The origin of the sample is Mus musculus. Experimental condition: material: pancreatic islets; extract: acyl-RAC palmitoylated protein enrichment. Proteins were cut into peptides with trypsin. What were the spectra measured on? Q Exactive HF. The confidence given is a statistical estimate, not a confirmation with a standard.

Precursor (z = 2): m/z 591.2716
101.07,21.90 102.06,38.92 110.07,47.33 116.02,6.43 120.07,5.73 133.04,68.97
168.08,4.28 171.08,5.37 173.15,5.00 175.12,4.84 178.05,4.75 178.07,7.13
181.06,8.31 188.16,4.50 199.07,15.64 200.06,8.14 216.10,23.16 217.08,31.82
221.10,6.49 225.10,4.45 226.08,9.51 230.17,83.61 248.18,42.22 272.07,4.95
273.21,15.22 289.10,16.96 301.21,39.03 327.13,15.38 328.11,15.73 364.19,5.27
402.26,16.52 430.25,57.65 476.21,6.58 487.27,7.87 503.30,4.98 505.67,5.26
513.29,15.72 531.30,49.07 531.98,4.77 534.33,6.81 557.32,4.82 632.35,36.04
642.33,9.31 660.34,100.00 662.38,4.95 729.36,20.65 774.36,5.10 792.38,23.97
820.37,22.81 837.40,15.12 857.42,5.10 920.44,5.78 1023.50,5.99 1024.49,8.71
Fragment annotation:
y1+ 120.07
b1+ 301.21
b2+ 430.25
b3+ 531.30
b4+ 660.34
b5+ 820.37
y1-H2O+ 102.06
y2-H2O+ 216.10
y2-NH3+ 217.08
b3-H2O+ 513.29
b4-H2O+ 642.33
a1+ 273.21
a2+ 402.26
a3+ 503.30
a4+ 632.35
a5+ 792.38
int. C(cam)Q 289.10
Imm-Q 101.07
Imm-C(cam) 133.04
whole tag 230.17
Suggested sequence: (tmt)-AETEC(cam)QNT (prob. 0.99)
Elemental formula: C43[13C]4H77N12[15N]O20S | Monoisotopic mass: 1180.5233 Da | Matched intensity: 67% | Backbone bonds with an ion: 6 of 7 | From protein: Keratin, type I cytoskeletal 10 (KRT10, P13645) | Location: 423-430 | Species: Homo sapiens | Neutral mass: 1180.529 Da | Specificity: one end was not made by the enzyme | Order not fixed by the main ion series: Q6-N7